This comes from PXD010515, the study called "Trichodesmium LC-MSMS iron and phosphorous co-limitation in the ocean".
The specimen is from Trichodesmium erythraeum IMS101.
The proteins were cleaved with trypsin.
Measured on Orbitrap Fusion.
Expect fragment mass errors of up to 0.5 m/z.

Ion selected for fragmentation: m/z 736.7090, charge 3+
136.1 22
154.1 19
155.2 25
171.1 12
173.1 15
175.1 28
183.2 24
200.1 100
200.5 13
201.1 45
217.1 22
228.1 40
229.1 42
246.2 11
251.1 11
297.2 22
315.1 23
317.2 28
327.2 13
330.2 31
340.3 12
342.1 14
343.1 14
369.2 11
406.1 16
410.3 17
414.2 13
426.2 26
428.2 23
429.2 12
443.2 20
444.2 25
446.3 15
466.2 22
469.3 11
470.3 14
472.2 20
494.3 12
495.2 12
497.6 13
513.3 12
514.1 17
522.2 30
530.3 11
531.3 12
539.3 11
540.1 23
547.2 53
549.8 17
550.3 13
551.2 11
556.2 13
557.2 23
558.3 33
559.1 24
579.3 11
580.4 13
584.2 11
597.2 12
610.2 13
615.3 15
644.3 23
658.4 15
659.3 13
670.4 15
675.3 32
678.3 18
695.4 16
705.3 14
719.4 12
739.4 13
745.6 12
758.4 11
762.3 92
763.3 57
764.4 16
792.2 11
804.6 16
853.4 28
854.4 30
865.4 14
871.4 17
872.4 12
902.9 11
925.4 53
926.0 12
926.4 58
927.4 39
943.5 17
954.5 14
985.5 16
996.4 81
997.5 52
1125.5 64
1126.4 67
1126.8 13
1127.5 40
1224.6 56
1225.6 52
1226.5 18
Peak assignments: 136.1 immonium Y; 175.1 y1+; 200.1 a2+; 228.1 b2+; 229.1 y2-NH3+; 246.2 y2+; 297.2 b3-H2O+; 315.1 b3+; 317.2 y3+; 426.2 b4-H2O+; 428.2 y4-H2O+; 444.2 b4+; 446.3 y4+; 530.3 y5-NH3+; 539.3 b5-H2O+; 547.2 y5+; 557.2 b5+; 670.4 b6+; 675.3 y6+; 762.3 y7+; 763.3 y7+ M+1; 853.4 b8-H2O+; 854.4 b8-NH3+; 871.4 b8+; 925.4 y8+; 996.4 y9+; 997.5 y9+ M+1; 1125.5 y10+; 1224.6 y11+; 1225.6 y11+ M+1
Top hit: NISELINSIVEAYSQTEAAR
Estimated confidence: secure, 99%
Formula: C94H154N26O35; Precursor mass error: -0.8 ppm; Cleavages seen: 17 of 19; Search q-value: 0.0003; Protein: UPF0182 protein Tery_4385 (Tery_4385, Q10WK0); Organism: Trichodesmium erythraeum